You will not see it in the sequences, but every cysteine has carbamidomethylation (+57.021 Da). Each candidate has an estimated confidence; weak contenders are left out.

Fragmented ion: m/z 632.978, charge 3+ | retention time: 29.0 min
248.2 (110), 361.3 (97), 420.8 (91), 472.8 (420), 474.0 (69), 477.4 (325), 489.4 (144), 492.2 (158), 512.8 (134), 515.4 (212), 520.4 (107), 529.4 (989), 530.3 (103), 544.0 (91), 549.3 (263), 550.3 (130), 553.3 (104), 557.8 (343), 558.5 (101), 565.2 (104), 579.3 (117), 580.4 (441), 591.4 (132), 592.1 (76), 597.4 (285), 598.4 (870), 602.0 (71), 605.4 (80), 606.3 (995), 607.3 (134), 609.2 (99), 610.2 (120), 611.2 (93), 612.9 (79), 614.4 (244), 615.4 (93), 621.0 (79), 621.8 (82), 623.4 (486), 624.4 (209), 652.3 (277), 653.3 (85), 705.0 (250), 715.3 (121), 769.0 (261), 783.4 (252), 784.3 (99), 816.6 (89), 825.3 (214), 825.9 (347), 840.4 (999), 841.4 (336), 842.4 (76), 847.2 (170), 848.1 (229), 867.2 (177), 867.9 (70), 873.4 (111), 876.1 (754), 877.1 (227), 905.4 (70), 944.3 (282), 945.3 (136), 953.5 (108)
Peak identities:
y2 +TK	248.2
y3 +I	361.3
y4 +Q	489.4
y5 +Y	652.3
y6 +M	783.4
y7 +G	840.4
y7^2	420.8
y8 +I	953.5
y8^2	477.4
y9^2 +A	512.8
b8	873.4
b9 +A	944.3
b9^2	472.8
b10^2 +I	529.4
b11^2 +G	557.8
b12^2 +M	623.4
b13^2 +Y	705.0
b14^2 +Q	769.0
b15^2 +I	825.3
b16^2 +T	876.1
b10-18^2	520.4
b12-18^2	614.4
y5 isotope	653.3
y6 isotope	784.3
y7 isotope	841.4
b9 isotope	945.3
Proposed sequence: EYSHGEAVAIGMYQITK
Probability: 0.99
Mods: none | Molecular formula: C84H129N21O27S | Intensity explained: 52% | Bond coverage: 9 of 16 | Protein match: 3-dehydroquinate synthase (aroB, A0AAC9QQY9) | Residues: 261-277 | Order not fixed by the main ion series: E1-V8

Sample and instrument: Sample source (organism): Eubacterium limosum. Sample details: strain: ATCC 8486; genome: CP019962.1; material: cells; treatment: gamma-butyrobetaine as growth substrate; dose: 50 mM; medium: defined anaerobic low salt medium. Enzymatic digestion was performed using trypsin. Acquisition was done on Orbitrap Fusion. Fragment masses are of low resolution, good to about 0.5 m/z.